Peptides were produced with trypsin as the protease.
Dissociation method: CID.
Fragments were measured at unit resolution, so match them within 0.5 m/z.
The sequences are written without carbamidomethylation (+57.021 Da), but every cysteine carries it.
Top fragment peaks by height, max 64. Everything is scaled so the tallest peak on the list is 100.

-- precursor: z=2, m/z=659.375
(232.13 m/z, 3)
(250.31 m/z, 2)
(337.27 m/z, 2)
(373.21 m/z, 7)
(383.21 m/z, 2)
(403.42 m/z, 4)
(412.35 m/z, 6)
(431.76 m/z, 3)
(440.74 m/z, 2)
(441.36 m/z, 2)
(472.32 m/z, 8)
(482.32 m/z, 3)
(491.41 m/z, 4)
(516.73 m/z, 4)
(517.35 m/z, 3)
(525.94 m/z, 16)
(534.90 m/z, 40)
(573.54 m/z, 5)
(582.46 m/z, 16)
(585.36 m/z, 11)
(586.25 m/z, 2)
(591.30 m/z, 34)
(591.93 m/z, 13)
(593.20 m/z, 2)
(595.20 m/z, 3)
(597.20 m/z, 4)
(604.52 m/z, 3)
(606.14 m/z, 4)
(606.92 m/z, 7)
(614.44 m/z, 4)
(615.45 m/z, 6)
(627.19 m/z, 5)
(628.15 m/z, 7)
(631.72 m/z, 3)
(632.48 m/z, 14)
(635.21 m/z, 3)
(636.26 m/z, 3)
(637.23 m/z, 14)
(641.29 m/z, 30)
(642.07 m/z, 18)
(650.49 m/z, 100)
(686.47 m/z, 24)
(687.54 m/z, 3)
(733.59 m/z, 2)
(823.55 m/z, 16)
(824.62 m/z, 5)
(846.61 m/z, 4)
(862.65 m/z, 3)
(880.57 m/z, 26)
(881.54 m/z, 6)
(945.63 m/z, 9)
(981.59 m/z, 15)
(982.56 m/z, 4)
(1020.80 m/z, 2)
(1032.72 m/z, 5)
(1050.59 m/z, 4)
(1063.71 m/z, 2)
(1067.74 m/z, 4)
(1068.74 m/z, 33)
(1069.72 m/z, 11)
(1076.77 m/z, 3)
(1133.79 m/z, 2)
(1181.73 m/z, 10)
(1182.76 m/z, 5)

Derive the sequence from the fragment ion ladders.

The precursor m/z of 659.375 at charge 2+ translates to a neutral mass of 1316.735 Da.

y ladder, starting at 19.018 for water plus a proton, read from the C-terminus:
y 373.21: +354.19 = residues left unassigned
y 472.32: +99.11 = V
y 585.36: +113.04 = L/I
y 686.47: +101.11 = T
y 823.55: +137.08 = H
y 880.57: +57.02 = G
y 981.59: +101.02 = T
y 1068.74: +87.15 = S
y 1181.73: +112.99 = L/I
Gap between the last y ion and the whole peptide (MH+): 136.01 = residues left unassigned

Series: b; read from: N-terminus; start: a proton (1.007):
b 250.31: +249.30 = residues left unassigned
b 337.27: +86.96 = S
b 632.48: +295.21 = residues left unassigned
b 733.59: +101.11 = T
b 846.61: +113.02 = L/I
b 945.63: +99.02 = V
b 1076.77: +131.14 = M
b 1133.79: +57.02 = G
Last b ion to MH+ minus water: 165.94 = residues left unassigned

What the steps support is {136.01}LSTGHTLVMG{165.94}; they leave the rest open. L is written for L/I.

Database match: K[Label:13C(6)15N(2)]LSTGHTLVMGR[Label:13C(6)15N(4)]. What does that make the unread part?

K[Label:13C(6)15N(2)] accounts for the 136.01 gap (calc. 136.109).
R[Label:13C(6)15N(4)] accounts for the 165.94 gap (calc. 166.109).
The peptide's calculated mass is 1316.735 Da.

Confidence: 99%
Peak identities:
- b2, 250.31
- b3, 337.27
- y3, 373.21
- y7++, 412.35
- y4, 472.32
- y9++, 491.41
- y10-H2O++, 525.94
- y10++, 534.90
- y11-H2O++, 582.46
- y5, 585.36
- y5 isotope, 586.25
- y11++, 591.30
- b6-H2O, 614.44
- b6-NH3, 615.45
- b6, 632.48
- parent-H2O++, 650.49
- y6, 686.47
- y6 isotope, 687.54
- b7, 733.59
- y7, 823.55
- y7 isotope, 824.62
- b8, 846.61
- y8, 880.57
- y8 isotope, 881.54
- b9, 945.63
- y9, 981.59
- y9 isotope, 982.56
- y10-H2O, 1050.59
- y10, 1068.74
- y10 isotope, 1069.72
- b10, 1076.77
- b11, 1133.79
- y11, 1181.73
- y11 isotope, 1182.76